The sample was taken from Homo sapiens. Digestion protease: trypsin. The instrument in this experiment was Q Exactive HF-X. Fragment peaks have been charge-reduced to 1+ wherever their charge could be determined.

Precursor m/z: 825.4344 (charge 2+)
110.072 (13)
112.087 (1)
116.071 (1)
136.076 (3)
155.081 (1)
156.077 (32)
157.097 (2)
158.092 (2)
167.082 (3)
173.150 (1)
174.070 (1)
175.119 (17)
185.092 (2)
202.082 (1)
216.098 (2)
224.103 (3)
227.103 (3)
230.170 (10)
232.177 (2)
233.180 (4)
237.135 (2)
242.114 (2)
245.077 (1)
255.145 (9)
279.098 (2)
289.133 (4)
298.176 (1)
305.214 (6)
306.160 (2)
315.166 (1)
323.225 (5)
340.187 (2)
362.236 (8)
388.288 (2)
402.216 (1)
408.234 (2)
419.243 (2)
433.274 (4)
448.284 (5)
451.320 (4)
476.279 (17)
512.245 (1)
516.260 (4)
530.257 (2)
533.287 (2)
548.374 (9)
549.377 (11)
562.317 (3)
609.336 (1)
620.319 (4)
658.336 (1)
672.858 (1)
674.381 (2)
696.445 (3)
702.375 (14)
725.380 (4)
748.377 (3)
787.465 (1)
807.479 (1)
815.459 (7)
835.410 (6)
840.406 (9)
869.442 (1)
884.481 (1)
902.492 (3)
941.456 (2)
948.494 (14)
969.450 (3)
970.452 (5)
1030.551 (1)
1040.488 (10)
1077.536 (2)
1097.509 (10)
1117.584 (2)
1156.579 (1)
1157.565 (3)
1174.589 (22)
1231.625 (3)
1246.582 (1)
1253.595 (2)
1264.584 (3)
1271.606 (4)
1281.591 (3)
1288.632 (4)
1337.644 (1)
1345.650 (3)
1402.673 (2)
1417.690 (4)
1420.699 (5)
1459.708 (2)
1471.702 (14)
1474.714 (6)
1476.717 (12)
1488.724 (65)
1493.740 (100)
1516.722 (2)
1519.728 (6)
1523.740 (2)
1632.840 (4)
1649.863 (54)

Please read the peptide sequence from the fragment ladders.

Taking the precursor at m/z 825.4344 with its charge of 2+, we get a neutral mass of 1648.854 Da.

y fragments, read from the C-terminus, starting with one water and one proton (19.018):
y1 175.119: +156.101 = R
y2 306.160: +131.041 = M
y3 419.243: +113.083 = L/I
y4 533.287: +114.044 = N
y5 620.319: +87.032 = S
y6 748.377: +128.058 = Q
y7 835.410: +87.033 = S
y8 948.494: +113.084 = L/I
y9 1077.536: +129.042 = E
y10 1174.589: +97.053 = P
y11 1288.632: +114.043 = N
From the last y ion to the whole peptide (MH+): 361.23 = G with the terminal +304.21

b ladder, read from the N-terminal end, beginning with a proton (1.007):
b1 362.236: +361.229 = G with the terminal +304.21
b2 476.279: +114.043 = N
b4 702.375: +226.096 = tentatively E + P, order unknown
b5 815.459: +113.084 = L/I
b6 902.492: +87.033 = S
b7 1030.551: +128.059 = Q
b8 1117.584: +87.033 = S
b9 1231.625: +114.041 = N
Delta (MH+ - H2O - last b): 400.23 = an unassigned stretch

Matched to [TMTpro]-GNPELSQSNLMR, 1648.853 Da calc. Caveat: nothing in these steps tells L from I.

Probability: 99%
Assigned peaks: 112.087 imm(R-17), 158.092 y1-17, 175.119 y1, 289.133 y2-17, 305.214 intact tag, 306.160 y2, 315.166 SNL internal, 340.187 PEL internal, 362.236 b1, 402.216 y3-17, 419.243 y3, 448.284 a2, 476.279 b2, 516.260 y4-17, 533.287 y4, 620.319 y5, 674.381 a4, 702.375 b4, 748.377 y6, 787.465 a5, 815.459 b5, 835.410 y7, 884.481 b6-18, 902.492 b6, 948.494 y8, 1030.551 b7, 1077.536 y9, 1117.584 b8, 1156.579 y10-18, 1157.565 y10-17, 1174.589 y10, 1231.625 b9, 1271.606 y11-17, 1288.632 y11, 1649.863 prec